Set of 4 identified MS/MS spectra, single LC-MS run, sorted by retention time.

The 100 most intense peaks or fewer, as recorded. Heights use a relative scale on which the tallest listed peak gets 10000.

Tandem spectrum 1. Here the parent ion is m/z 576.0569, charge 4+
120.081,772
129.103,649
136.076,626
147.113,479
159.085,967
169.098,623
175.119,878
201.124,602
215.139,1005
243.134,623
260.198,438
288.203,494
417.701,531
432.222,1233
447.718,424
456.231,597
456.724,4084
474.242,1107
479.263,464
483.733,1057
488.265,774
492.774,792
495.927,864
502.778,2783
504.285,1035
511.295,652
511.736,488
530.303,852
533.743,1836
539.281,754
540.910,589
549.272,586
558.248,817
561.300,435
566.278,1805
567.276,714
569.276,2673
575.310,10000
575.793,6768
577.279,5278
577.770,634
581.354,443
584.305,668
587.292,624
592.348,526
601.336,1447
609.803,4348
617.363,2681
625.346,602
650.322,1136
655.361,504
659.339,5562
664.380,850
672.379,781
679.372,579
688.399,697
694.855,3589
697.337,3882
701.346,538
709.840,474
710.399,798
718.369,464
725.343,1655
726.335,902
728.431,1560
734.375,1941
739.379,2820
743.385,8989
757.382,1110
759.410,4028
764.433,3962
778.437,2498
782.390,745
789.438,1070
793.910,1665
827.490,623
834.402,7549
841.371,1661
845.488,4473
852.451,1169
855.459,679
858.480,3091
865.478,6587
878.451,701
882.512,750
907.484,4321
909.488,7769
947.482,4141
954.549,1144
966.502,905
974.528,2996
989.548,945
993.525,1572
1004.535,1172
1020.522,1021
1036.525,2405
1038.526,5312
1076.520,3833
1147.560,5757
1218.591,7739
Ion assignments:
743.385,y13++
1218.591,y10
834.402,y6
1147.560,y9
659.339,y11++
609.803,y10++
947.482,y7
697.337,y5
1076.520,y8
694.855,y12++
569.276,y4
734.375,y13-H2O++
793.910,y14++
432.222,y3
650.322,y11-H2O++
474.242,y7++
175.119,y1
495.927,y13+++
539.281,int(PAVAAE)
584.305,b7-H2O
169.098,b2-H2O
417.701,y6++
Match: VSSLGASLTPAVAAELHQHQER
Reliability: 99%
Monoisotopic mass: 2300.1873 Da
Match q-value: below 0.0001
Neutral mass: 2300.198 Da

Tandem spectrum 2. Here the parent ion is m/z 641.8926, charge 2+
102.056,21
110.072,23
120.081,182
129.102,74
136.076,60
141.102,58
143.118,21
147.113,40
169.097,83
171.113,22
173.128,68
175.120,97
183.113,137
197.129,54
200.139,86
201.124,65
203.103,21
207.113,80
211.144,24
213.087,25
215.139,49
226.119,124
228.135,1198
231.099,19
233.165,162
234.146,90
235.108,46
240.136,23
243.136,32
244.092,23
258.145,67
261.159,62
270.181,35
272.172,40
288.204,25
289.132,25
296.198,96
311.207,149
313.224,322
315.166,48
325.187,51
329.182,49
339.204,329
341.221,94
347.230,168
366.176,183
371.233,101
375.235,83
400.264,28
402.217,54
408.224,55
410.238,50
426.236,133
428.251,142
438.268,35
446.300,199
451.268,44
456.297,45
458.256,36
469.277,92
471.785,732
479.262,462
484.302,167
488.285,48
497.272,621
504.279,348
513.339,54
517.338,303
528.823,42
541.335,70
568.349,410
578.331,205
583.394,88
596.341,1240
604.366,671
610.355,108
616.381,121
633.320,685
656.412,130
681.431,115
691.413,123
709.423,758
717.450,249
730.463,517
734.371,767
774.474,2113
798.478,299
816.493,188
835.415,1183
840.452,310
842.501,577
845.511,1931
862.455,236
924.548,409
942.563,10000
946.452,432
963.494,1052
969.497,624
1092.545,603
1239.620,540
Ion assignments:
942.563,y10
774.474,y8
845.511,y9
228.135,b3
471.785,y10++
604.366,y6
497.272,int(PAGLSA)
924.548,y10-H2O
339.204,int(LPAG)
313.224,a4
517.338,y5
717.450,y7
446.300,y4
347.230,y3
183.113,int(LS-H2O)
426.236,int(PAGLS)
226.119,int(PAG)
341.221,b4
234.146,y2
200.139,a3
169.097,int(PA)
129.102,y1-H2O
173.128,int(LS-CO)
258.145,int(GLS)
201.124,int(LS)
141.102,int(PA-CO)
329.182,int(AGLS)
147.113,y1
270.181,int(GVL)
438.268,b5
211.144,int(LP)
240.136,int(GLS-H2O)
171.113,int(GL)
143.118,int(GL-CO)
Match: AGVLPAGLSAVLSK
Reliability: 99%
Monoisotopic mass: 1281.7656 Da
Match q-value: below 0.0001
Neutral mass: 1281.771 Da

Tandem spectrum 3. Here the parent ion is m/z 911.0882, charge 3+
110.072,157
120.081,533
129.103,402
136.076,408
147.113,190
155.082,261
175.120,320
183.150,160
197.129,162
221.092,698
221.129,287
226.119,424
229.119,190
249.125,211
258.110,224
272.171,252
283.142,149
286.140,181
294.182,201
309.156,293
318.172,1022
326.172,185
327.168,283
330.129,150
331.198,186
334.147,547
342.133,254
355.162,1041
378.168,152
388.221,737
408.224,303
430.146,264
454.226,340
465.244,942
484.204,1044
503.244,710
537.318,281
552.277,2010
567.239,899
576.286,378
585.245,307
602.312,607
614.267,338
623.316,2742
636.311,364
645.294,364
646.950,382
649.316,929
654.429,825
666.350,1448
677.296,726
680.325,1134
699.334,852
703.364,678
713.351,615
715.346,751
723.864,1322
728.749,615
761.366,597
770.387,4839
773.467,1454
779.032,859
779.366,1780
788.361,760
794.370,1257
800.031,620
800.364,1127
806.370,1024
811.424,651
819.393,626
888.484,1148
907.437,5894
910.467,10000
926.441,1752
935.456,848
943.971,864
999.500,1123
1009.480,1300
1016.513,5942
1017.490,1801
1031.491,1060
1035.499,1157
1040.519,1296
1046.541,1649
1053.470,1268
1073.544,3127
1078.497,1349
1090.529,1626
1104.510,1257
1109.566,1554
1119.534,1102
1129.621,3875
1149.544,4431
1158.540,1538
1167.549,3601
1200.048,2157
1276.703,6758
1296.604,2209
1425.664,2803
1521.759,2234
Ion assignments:
907.437,y8
770.387,y7
1149.544,y10
1425.664,y12
623.316,y6
1296.604,y11
552.277,y5
1017.490,y9-H2O
1035.499,y9
800.364,y21+++ isotope
1031.491,b10
484.204,int(PGAEE)
355.162,int(PGAE)
465.244,y4
221.092,b2
800.031,y21+++
120.081,F immonium
226.119,int(PGA)
136.076,Y immonium
129.103,y1-H2O
454.226,y8++
408.224,y3
258.110,int(GAE)
294.182,y2
147.113,y1
110.072,H immonium
330.129,int(AEE)
Match: YGLPGAEETLM[Oxidation]QEFNQHFASGNFK
Reliability: 99%
Monoisotopic mass: 2730.2384 Da
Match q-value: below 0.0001
Neutral mass: 2730.243 Da

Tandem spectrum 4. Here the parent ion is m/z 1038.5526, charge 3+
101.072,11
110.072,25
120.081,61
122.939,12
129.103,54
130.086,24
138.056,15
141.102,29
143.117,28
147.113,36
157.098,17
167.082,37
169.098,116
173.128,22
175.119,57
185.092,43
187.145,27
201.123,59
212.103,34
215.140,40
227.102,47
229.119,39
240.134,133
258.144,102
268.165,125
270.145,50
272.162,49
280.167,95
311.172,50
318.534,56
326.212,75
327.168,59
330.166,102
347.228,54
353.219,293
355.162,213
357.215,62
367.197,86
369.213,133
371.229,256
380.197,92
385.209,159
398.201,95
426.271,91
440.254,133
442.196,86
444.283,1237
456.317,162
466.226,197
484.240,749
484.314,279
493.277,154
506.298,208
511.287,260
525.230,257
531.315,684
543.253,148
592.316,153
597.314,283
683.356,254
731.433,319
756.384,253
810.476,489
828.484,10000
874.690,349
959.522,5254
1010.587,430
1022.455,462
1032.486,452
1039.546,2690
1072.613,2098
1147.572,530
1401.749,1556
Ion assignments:
828.484,y8
959.522,y9
1072.613,y10
444.283,y4
484.240,int(PAVTD)
531.315,y5
810.476,y8-H2O
731.433,y7
353.219,b4-H2O
484.314,b5
371.229,b4
355.162,int(PAAD)
456.317,a5
385.209,int(PSLS)
240.134,b3-H2O
369.213,int(TPAV)
268.165,int(PAV)
169.098,int(PA)
330.166,int(TDL)
258.144,b3
426.271,y4-H2O
442.196,int(PAADS)
357.215,y7-H2O++
327.168,int(SPAA)
201.123,int(LS)
129.103,y1-H2O
347.228,y3
270.145,int(TPA)
272.162,int(ISA)
185.092,int(SP)
229.119,int(DL)
167.082,int(SP-H2O)
147.113,y1
141.102,int(PA-CO)
143.117,a2
130.086,y1-NH3
173.128,int(LS-CO)
157.098,int(SP-CO)
Match: GLSLISASSSPAADSTPAVTDLLMPSLSPSLK
Reliability: 90%
Monoisotopic mass: 3112.6213 Da
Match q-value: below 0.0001
Neutral mass: 3112.636 Da

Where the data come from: Species in the dataset: Homo sapiens and Toxoplasma gondii RH. Conditions of this sample: strain: RH AP2XII-1 mAID / AP2XI-2 mAID; material: infected human foreskin fibroblast cells; genotype: AP2XII-1 and AP2XI-2 conditional double knockdown (auxin-inducible degron); treatment: indole-3-acetic acid (AP2 depletion); time: 48 h; medium: DMEM with 10% fetal bovine serum. Digestion was done with trypsin. Acquired on Q Exactive HF.